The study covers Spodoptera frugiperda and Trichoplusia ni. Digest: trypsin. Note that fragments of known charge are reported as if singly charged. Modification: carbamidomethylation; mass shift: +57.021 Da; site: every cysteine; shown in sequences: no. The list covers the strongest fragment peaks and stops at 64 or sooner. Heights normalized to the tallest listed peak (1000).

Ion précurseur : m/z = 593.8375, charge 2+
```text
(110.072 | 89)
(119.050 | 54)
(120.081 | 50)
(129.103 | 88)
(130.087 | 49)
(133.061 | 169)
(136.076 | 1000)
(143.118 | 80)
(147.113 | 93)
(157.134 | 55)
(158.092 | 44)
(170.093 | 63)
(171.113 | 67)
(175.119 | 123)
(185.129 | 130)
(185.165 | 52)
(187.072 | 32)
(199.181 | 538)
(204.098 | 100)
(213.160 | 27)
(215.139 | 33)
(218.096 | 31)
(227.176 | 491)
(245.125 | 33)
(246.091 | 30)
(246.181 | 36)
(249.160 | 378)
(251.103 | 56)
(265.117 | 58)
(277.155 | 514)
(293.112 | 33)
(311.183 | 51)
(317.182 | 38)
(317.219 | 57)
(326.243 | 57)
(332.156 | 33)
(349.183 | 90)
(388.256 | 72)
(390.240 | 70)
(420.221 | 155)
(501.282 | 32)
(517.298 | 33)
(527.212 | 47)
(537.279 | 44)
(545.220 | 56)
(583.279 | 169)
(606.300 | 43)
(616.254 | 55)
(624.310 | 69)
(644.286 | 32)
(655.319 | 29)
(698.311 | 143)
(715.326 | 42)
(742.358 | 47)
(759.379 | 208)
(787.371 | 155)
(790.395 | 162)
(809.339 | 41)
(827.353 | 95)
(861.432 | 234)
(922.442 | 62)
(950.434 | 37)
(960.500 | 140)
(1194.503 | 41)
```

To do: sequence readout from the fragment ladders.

From precursor m/z 593.8375 and charge 2+, the neutral mass comes to 1185.660 Da.

Beginning at water plus a proton (19.018), read the y ions from the C-terminus:
y1 147.113: +128.095 = K
y2 246.181: +99.068 = V
y3 317.219: +71.038 = A
y4 388.256: +71.037 = A
y5 517.298: +129.042 = E
y? 790.395: +273.097 = a gap that could be C(+57.02) + L/I, or S + W
y? 861.432: +71.037 = A
y? 960.500: +99.068 = V
Final y -> MH+: 226.17 = tentatively L/I + L/I

Reading the b ions from the N-terminus, with a proton (1.007) as the start:
b2 227.176: +226.169 = tentatively L/I + L/I
b3 326.243: +99.067 = V

Combined: [gap 226.169]VA[gap 273.097]EAAVK. These steps give only the mass of each gap.

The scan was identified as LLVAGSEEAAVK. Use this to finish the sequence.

LL weighs 226.168, for the gap of 226.169.
GSE weighs 273.096, for the gap of 273.097.
The whole peptide comes to 1185.661 Da, against 1185.660 measured.

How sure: firm
Fragment ions: [(147.113, "y1"), (246.181, "y2"), (317.219, "y3"), (388.256, "y4"), (517.298, "y5"), (790.395, "y8"), (861.432, "y9"), (960.500, "y10"), (227.176, "b2"), (326.243, "b3"), (129.103, "y1-H2O"), (130.087, "y1-NH3"), (199.181, "a2")]